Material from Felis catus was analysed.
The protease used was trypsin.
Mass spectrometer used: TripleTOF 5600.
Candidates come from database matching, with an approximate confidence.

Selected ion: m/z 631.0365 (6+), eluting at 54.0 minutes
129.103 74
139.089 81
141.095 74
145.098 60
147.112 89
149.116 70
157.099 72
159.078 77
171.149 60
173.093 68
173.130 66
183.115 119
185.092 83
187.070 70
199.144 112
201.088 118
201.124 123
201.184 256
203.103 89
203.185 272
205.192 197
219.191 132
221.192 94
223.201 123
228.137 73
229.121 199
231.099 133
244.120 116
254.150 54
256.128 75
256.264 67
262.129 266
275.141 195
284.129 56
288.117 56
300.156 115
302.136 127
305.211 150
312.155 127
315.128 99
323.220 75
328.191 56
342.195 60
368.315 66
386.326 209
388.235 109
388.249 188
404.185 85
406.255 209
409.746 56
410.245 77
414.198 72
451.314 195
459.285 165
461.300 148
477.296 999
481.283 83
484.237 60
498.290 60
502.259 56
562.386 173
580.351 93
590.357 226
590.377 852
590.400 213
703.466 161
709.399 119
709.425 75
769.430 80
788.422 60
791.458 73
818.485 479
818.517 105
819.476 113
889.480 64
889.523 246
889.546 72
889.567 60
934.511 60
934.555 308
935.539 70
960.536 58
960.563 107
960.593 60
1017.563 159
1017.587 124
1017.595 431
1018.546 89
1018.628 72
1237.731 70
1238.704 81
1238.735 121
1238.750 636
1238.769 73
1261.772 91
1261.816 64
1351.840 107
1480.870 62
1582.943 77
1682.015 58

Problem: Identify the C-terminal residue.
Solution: Residue: lysine (K).

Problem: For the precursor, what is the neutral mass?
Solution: 3780.175 Da, the result of (m/z minus 1.00728) times 6.

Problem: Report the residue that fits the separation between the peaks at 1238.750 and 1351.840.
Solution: The residue mass of leucine or isoleucine (L/I) is 113.084, which matches the gap of 113.090.

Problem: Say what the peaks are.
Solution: 451.314 y1 | 580.351 y2 | 709.399 y3 | 1238.750 y5 | 1351.840 y6 | 1480.870 y7 | 791.458 y8^2 | 406.255 b1 | 477.296 b2 | 590.377 b3 | 703.466 b4 | 818.485 b5 | 889.523 b6 | 960.563 b7 | 1017.587 b8 | 459.285 b2-H2O | 562.386 a3 | 315.128 int. DAAG | 305.211 tag ion

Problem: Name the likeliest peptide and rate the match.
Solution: {"(itraq8)-TALLDAAGVASLLTTAEVVVTEIPK(itraq8)EEK(itraq8)": "99%"}